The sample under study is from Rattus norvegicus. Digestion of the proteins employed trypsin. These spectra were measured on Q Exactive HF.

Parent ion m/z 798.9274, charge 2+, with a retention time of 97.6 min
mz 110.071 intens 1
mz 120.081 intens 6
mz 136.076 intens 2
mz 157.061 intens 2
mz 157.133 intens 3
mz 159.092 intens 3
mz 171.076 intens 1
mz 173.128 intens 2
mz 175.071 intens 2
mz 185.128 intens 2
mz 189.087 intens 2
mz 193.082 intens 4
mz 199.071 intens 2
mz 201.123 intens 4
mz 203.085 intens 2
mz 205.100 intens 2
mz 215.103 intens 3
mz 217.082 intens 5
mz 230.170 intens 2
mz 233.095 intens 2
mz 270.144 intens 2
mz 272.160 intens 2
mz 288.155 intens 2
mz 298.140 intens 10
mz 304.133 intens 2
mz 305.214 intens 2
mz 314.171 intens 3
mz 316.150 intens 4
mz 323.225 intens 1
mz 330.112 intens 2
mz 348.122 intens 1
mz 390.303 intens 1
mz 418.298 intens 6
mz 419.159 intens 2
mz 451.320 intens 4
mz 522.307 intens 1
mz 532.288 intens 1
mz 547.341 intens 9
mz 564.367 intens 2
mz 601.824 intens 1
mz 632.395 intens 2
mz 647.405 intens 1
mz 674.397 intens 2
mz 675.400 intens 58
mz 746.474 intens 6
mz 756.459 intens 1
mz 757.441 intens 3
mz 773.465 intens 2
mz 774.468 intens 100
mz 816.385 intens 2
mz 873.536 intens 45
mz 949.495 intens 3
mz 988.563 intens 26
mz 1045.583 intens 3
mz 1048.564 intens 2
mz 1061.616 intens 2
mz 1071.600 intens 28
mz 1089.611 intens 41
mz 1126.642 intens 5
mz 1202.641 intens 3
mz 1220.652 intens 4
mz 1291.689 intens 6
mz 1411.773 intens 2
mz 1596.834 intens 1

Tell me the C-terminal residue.
Serine (S)

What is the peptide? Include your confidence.
(+304.21)-LEQVVDTMALSS
Confidence: 0.99

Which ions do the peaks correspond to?
y2 +SS at 193.082 | b1 +(+304.21)-L at 418.298 | b2 +E at 547.341 | b3 +Q at 675.400 | b4 +V at 774.468 | b5 +V at 873.536 | b6 +D at 988.563 | b7 +T at 1089.611 | b8 +M at 1220.652 | b9 +A at 1291.689 | y2-H2O at 175.071 | y3-H2O at 288.155 | b4-H2O at 756.459 | b4-NH3 at 757.441 | b7-H2O at 1071.600 | b8-H2O at 1202.641 | a1 at 390.303 | a3 at 647.405 | a4 at 746.474 | a7 at 1061.616 | internal-AL-CO at 157.133 | internal-LS-CO at 173.128 | internal-AL at 185.128 | internal-DT-CO at 189.087 | internal-DT-H2O at 199.071 | internal-LS at 201.123 | internal-MA at 203.085 | internal-TM-CO at 205.100 | internal-VD at 215.103 | internal-DT at 217.082 | internal-TM at 233.095 | internal-ALS at 272.160 | internal-VDT-H2O at 298.140 | internal-TMA at 304.133 | internal-VVD at 314.171 | internal-VDT at 316.150 | internal-DTM-H2O at 330.112 | internal-DTM at 348.122 | internal-DTMA at 419.159 | whole tag at 305.214